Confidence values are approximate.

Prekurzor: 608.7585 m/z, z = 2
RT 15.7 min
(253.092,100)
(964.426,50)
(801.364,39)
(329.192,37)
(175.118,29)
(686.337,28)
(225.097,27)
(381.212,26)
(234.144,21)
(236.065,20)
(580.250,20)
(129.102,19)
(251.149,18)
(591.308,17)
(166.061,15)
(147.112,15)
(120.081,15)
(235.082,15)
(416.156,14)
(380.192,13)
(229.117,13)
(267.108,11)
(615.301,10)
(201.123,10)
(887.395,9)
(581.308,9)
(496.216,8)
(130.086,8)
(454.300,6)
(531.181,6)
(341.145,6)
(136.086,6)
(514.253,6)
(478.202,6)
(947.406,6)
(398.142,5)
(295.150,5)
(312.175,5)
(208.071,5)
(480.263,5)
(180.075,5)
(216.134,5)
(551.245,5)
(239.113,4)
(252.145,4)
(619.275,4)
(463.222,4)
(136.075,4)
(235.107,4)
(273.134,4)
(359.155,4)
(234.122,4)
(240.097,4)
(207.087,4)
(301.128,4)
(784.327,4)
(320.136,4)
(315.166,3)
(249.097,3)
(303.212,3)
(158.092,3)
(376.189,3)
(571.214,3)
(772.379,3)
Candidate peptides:
- DHYDATAMHR 99%
Mods: none
Mass error: -5.5 ppm
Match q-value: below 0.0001
Fragment annotation:
(253.092,100) "b(2)"
(964.426,50) "y(8)"
(801.364,39) "y(7)"
(329.192,37) "?"
(175.118,29) "y(1)"
(686.337,28) "y(6)"
(225.097,27) "a(2)"
(381.212,26) "?"
(234.144,21) "?"
(236.065,20) "?"
(580.250,20) "?"
(129.102,19) "?"
(251.149,18) "?"
(591.308,17) "?"
(166.061,15) "?"
(147.112,15) "?"
(120.081,15) "?"
(235.082,15) "b(2)-H2O"
(416.156,14) "b(3)"
(380.192,13) "?"
(229.117,13) "?"
(267.108,11) "?"
(615.301,10) "y(5)"
(201.123,10) "?"
(887.395,9) "?"
(581.308,9) "?"
(496.216,8) "?"
(130.086,8) "?"
(454.300,6) "?"
(531.181,6) "b(4)"
(341.145,6) "?"
(136.086,6) "?"
(514.253,6) "y(4)"
(478.202,6) "?"
(947.406,6) "y(8)-NH3"
(398.142,5) "b(3)-H2O"
(295.150,5) "y(2)-NH3"
(312.175,5) "y(2)"
(208.071,5) "?"
(480.263,5) "?"
(180.075,5) "?"
(216.134,5) "?"
(551.245,5) "y(9)^2+"
(239.113,4) "?"
(252.145,4) "?"
(619.275,4) "?"
(463.222,4) "?"
(136.075,4) "imm. Y"
(235.107,4) "?"
(273.134,4) "HY-CO internal"
(359.155,4) "DATA internal"
(234.122,4) "?"
(240.097,4) "?"
(207.087,4) "?"
(301.128,4) "HY internal"
(784.327,4) "?"
(320.136,4) "?"
(315.166,3) "?"
(249.097,3) "?"
(303.212,3) "?"
(158.092,3) "y(1)-NH3"
(376.189,3) "?"
(571.214,3) "?"
(772.379,3) "?"

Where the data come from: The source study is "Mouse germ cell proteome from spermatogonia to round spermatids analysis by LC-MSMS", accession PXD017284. This one is from Mus musculus. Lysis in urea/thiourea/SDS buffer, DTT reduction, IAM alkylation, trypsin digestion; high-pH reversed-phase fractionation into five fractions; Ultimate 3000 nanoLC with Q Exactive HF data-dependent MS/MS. Experimental condition: material: male germ cells; fraction: fraction 1. Digestion was done with trypsin. The instrument was Q Exactive HF, and the fragmentation method was HCD.